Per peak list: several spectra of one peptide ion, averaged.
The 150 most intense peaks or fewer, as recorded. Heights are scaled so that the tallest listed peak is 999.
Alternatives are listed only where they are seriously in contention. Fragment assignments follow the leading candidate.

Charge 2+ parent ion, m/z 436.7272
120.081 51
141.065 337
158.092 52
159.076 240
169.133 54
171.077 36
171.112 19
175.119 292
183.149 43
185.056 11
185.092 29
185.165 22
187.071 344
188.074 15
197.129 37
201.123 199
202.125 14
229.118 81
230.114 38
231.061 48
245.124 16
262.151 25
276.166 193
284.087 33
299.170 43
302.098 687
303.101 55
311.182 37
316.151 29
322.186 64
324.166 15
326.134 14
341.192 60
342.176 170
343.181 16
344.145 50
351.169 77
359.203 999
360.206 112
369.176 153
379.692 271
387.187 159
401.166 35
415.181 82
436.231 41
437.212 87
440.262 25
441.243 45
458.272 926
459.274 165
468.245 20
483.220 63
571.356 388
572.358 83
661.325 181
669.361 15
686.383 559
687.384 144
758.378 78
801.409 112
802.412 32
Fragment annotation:
- 175.12: y1 +R
- 262.15: y2 +S
- 359.20: y3 +P
- 458.27: y4 +V
- 571.36: y5 +I
- 686.38: y6 +D
- 801.41: y7 +D
- 187.07: b2 +AD
- 302.10: b3 +D
- 415.18: b4 +I
- 158.09: y1-NH3
- 245.12: y2-NH3
- 341.19: y3-H2O
- 342.18: y3-NH3
- 440.26: y4-H2O
- 441.24: y4-NH3
- 669.36: y6-NH3
- 284.09: b3-H2O
- 159.08: a2
- 387.19: a4
- 169.13: int VP-CO
- 185.09: int PS
- 197.13: int VP
- 201.12: int DI-CO
- 229.12: int DI
- 231.06: int DD
- 344.15: int DDI
- 188.07: b2 iso1
- 202.13: int DI-CO iso1
- 303.10: b3 iso1
- 343.18: y3-NH3 iso1
- 360.21: y3 iso1
- 459.27: y4 iso1
- 572.36: y5 iso1
- 687.38: y6 iso1
- 802.41: y7 iso1
Best hit: ADDIVPSR (prob. 99%)
Formula: C36H61N11O14
Theoretical neutral mass: 871.4399 Da
Share of listed intensity explained: 76%
From protein: Osmotically-inducible protein Y (osmY, P0AFH8)
Location: 148-155
Organism: Escherichia coli
Stretches of unproven order: none

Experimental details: The specimen is from Escherichia coli. Ion dissociation was performed by HCD.